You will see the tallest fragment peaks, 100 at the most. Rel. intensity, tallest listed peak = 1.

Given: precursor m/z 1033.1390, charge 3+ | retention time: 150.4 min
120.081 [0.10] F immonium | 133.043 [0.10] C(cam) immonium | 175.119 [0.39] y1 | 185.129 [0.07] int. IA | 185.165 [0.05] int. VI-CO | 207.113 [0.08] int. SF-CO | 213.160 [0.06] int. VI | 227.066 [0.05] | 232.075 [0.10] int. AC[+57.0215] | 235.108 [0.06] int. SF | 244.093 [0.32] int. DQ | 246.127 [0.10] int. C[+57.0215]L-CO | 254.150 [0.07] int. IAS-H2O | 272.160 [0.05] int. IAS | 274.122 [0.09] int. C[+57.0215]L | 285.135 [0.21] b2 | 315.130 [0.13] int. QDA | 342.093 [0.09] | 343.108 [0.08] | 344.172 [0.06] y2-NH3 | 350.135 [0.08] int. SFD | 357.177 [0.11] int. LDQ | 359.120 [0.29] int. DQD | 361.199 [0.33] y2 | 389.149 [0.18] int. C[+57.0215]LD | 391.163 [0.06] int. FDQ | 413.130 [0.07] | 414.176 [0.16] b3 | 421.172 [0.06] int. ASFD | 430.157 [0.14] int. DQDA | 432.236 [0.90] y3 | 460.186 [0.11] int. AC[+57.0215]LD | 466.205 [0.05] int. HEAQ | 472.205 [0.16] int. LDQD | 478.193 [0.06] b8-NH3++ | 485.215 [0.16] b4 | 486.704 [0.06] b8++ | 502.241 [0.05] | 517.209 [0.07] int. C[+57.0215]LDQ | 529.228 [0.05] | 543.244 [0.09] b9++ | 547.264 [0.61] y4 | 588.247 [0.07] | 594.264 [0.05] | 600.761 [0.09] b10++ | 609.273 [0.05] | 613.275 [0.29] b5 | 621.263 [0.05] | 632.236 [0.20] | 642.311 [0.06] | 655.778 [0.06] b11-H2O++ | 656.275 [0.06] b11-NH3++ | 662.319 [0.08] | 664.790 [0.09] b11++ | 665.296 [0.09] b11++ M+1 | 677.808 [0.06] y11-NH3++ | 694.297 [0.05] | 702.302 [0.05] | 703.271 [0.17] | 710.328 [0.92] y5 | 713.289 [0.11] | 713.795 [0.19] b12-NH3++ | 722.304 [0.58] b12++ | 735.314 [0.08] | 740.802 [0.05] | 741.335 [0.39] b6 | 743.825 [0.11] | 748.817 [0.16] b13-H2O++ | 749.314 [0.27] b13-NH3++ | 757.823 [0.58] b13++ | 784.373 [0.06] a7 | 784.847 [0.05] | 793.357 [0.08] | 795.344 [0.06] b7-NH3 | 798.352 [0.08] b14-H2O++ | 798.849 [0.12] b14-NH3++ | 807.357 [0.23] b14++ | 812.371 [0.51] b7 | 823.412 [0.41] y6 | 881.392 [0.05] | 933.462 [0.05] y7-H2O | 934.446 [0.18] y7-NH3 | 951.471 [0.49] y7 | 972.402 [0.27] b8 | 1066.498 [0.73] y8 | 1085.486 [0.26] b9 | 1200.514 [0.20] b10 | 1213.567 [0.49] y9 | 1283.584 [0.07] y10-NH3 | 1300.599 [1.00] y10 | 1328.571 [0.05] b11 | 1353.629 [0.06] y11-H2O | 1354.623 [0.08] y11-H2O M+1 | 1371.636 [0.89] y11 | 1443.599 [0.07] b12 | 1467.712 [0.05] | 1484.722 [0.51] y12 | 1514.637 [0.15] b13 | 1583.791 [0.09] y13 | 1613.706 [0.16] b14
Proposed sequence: FHEAQQAC[+57.0215]LDQDAVIASFDQLYDAWR
Reliability: high, 99%
Molecular formula: C137H197N37O44S; Error: -2.7 ppm; Explained intensity: 90%; Bonds covered: 24 of 25; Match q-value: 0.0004; From protein: Hyaluronan and proteoglycan link protein 1 (HAPLN1, P10915); Taxon: Homo sapiens; Peptide ends: one end was not made by the enzyme

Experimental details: Derived from Homo sapiens. Sample details: material: intervertebral disc; extract: 4M guanidine hydrochloride extract, tryptic peptides; fraction: high pH reversed-phase fraction 2. Proteolysis was carried out with trypsin. Which instrument and fragmentation? Orbitrap Fusion Lumos and HCD.